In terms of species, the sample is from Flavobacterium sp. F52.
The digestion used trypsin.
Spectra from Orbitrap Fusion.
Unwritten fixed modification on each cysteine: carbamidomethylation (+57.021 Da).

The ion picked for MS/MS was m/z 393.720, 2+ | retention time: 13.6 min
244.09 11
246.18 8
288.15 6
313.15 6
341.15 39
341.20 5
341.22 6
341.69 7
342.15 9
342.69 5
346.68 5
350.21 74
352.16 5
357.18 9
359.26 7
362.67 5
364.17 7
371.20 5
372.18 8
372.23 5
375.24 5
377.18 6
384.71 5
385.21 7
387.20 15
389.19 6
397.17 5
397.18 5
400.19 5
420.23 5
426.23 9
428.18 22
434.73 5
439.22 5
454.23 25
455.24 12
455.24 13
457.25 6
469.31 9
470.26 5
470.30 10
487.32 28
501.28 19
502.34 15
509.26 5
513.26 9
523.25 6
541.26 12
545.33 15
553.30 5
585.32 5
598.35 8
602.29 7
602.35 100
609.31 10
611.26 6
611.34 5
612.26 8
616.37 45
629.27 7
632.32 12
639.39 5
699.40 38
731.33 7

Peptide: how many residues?
Length: 7 residues.

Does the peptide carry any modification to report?
No, none.

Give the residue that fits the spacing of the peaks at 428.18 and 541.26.
A residue mass of 113.08, that of leucine or isoleucine (L/I), matches the observed gap of 113.08.

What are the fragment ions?
246.18 = y2 +VK, 359.26 = y3 +I, 487.32 = y4 +Q, 602.35 = y5 +D, 699.40 = y6 +P, 350.21 = y6++, 428.18 = b4, 541.26 = b5 +I, 469.31 = y4-H2O, 470.30 = y4-NH3, 585.32 = y5-NH3, 341.20 = y6-H2O++, 341.69 = y6-NH3++, 523.25 = b5-H2O, 384.71 = precursor-H2O++, 385.21 = precursor-NH3++, 244.09 = internal DQ, 341.15 = internal PDQ, 357.18 = internal DQI, 454.23 = internal PDQI, 553.30 = internal PDQIV

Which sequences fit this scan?
1) SPDQIVK	0.99

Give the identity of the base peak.
The ion y5 gives the peak at m/z 602.35; it corresponds to the last 5 residues (DQIVK), charge 1+.

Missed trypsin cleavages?
No missed sites.

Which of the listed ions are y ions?
y2, y3, y4, y5 and y6.

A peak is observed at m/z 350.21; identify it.
At m/z 350.21: y6++, corresponding to the last 6 residues (PDQIVK), charge 2+.